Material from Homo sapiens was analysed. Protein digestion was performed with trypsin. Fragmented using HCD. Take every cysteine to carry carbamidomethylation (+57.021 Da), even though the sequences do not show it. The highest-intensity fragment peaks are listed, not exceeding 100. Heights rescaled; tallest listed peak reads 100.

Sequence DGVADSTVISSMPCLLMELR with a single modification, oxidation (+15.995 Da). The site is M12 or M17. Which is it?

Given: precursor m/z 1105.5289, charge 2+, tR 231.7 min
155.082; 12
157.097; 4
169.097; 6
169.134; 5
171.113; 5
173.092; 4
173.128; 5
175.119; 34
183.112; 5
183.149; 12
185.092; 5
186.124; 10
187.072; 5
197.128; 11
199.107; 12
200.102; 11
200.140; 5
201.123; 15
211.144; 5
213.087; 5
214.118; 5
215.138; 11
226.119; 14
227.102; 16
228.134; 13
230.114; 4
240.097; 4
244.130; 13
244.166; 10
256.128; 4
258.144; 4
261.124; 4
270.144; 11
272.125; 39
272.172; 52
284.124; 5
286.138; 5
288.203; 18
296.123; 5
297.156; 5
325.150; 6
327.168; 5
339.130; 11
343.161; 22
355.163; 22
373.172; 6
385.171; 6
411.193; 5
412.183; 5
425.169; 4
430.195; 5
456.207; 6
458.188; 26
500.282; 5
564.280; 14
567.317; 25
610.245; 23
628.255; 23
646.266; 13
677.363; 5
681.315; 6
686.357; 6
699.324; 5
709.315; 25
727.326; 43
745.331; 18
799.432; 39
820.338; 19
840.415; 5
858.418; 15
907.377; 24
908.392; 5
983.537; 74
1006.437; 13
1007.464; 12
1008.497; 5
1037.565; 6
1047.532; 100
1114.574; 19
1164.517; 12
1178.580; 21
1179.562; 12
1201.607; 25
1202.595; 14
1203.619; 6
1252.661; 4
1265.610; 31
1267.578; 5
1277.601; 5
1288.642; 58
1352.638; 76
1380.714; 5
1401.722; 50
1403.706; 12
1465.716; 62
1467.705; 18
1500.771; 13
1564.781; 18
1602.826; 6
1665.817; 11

y4 at 564.280, y5 at 677.363 and y8 at 1047.532 can be explained by M17 but not by M12. M17 carries the modification: DGVADSTVISSMPCLLM(ox)ELR.

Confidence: high, 99%
Fragment matches:
  175.119 y1
  288.203 y2
  564.280 y4
  677.363 y5
  1047.532 y8
  1178.580 y9
  1265.610 y10
  1352.638 y11
  1465.716 y12
  1564.781 y13
  1665.817 y14
  272.125 b3
  343.161 b4
  458.188 b5
  646.266 b7
  745.331 b8
  858.418 b9
  500.282 y4-CH4SO
  983.537 y8-CH4SO
  1114.574 y9-CH4SO
  1201.607 y10-CH4SO
  1288.642 y11-CH4SO
  1401.722 y12-CH4SO
  325.150 b4-H2O
  628.255 b7-H2O
  727.326 b8-H2O
  840.415 b9-H2O
  244.130 a3
  430.195 a5
  228.134 int. GVA
  286.138 int. VAD
  373.172 int. VADS